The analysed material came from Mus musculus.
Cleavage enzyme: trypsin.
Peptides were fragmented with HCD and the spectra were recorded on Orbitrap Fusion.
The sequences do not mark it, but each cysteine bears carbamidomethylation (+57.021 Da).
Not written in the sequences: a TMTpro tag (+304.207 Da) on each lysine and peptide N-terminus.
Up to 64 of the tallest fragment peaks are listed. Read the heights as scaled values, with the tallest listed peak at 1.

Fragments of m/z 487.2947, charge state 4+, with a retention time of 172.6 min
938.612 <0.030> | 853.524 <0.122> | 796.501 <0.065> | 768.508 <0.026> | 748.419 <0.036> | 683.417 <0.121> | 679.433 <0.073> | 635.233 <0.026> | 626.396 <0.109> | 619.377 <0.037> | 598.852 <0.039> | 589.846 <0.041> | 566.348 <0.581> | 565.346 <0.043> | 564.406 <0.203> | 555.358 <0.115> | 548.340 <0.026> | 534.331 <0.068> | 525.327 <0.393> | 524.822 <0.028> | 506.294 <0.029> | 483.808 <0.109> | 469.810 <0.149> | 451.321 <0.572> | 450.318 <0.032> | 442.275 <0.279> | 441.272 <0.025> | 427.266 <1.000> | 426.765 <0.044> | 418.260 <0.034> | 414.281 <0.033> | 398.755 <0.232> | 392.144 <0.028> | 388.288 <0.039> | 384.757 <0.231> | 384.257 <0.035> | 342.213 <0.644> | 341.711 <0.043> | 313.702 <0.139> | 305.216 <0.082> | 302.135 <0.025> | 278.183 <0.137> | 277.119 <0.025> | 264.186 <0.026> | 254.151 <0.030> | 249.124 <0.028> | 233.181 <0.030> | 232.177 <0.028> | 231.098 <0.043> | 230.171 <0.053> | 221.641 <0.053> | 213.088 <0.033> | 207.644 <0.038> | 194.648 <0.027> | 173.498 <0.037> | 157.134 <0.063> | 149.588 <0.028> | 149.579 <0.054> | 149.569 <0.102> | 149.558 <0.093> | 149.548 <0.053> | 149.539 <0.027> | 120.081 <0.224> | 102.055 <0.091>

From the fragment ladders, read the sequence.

The precursor ion at m/z 487.2947 carries charge 4+, so its neutral mass is 1945.150 Da.

y-ion ladder, read starting at the C-terminus, from H2O plus a proton (19.018):
y1 451.321: +432.303 = K(+304.21)
y2 566.348: +115.027 = D
y3 679.433: +113.085 = L/I
Delta mass, final y ion to intact peptide (MH+): 1266.72 = a stretch that the mass alone does not identify

With a proton (1.007) as the starting point, the b ladder from the N-terminus reads:
b1 442.275: +441.268 = H with the terminal +304.21
b2 555.358: +113.083 = L/I
b3 626.396: +71.038 = A
b4 683.417: +57.021 = G
b5 796.501: +113.084 = L/I
b6 853.524: +57.023 = G

Joining the ladders at b 853.524 and y 679.433: 414.21 = a stretch that the mass alone does not identify

What the steps support is HLAGLG(414.21 Da)LDK; they leave the rest open. I and L are not distinguished.

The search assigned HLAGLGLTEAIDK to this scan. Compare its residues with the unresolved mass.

414.21: LTEA, 414.211 by calculation
Peptide mass: 1945.149 Da (calculated).

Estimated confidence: near certain
Peak annotations:
| m/z | ion |
|---|---|
| 102.055 | E immonium |
| 213.088 | int. TE-H2O |
| 221.641 | b1++ |
| 231.098 | int. TE |
| 278.183 | b2++ |
| 302.135 | int. TEA |
| 305.216 | intact tag |
| 313.702 | b3++ |
| 342.213 | b4++ |
| 398.755 | b5++ |
| 414.281 | a1 |
| 418.260 | b6-H2O++ |
| 427.266 | b6++ |
| 442.275 | b1 |
| 451.321 | y1 |
| 483.808 | b7++ |
| 525.327 | b8-H2O++ |
| 534.331 | b8++ |
| 548.340 | y2-H2O |
| 555.358 | b2 |
| 566.348 | y2 |
| 589.846 | b9-H2O++ |
| 598.852 | b9++ |
| 626.396 | b3 |
| 679.433 | y3 |
| 683.417 | b4 |
| 768.508 | a5 |
| 796.501 | b5 |
| 853.524 | b6 |